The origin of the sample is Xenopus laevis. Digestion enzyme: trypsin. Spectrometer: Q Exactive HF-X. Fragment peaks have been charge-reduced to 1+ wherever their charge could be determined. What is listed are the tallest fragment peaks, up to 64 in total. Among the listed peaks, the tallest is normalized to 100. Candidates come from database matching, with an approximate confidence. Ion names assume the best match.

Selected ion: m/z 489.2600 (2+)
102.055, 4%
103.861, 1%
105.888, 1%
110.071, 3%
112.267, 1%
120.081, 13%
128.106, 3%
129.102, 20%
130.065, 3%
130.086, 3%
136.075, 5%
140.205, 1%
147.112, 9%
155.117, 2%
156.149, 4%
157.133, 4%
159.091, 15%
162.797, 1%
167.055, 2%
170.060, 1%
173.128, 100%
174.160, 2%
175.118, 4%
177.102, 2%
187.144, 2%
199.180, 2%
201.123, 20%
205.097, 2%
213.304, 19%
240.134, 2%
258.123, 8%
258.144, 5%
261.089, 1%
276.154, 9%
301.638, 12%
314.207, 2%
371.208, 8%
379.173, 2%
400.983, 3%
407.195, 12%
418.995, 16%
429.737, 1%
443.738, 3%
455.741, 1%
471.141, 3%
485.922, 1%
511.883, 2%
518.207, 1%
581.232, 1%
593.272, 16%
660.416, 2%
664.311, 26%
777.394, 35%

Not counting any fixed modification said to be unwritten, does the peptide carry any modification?
No, none to report.

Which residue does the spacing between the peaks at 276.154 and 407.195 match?
The match is methionine (M): gap 131.041, residue mass 131.040.

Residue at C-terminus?
K, lysine.

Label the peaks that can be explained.
y1+ +K (147.112), y2+ +E (276.154), y3+ +M (407.195), y4+ +W (593.272), y5+ +A (664.311), y6+ +I (777.394), b2+ +SI (201.123), b3+ +I (314.207), y1-H2O+ (129.102), y1-NH3+ (130.086), y2-H2O+ (258.144), a2+ (173.128), internal AW (258.123), internal ME (261.089), internal IAW (371.208), internal AWME (518.207), Imm-E (102.055), Imm-W (159.091)

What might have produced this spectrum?
SIIAWMEK [very strong, 99%]

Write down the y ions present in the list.
y1, y2, y3, y4, y5 and y6.

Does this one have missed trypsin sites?
None present.

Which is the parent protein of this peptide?
Adipocyte enhancer-binding protein 1 isoform X1 (aebp1.S, A0A1L8GRV7), residues 792 to 799; it is shared, with other genes numbering 1.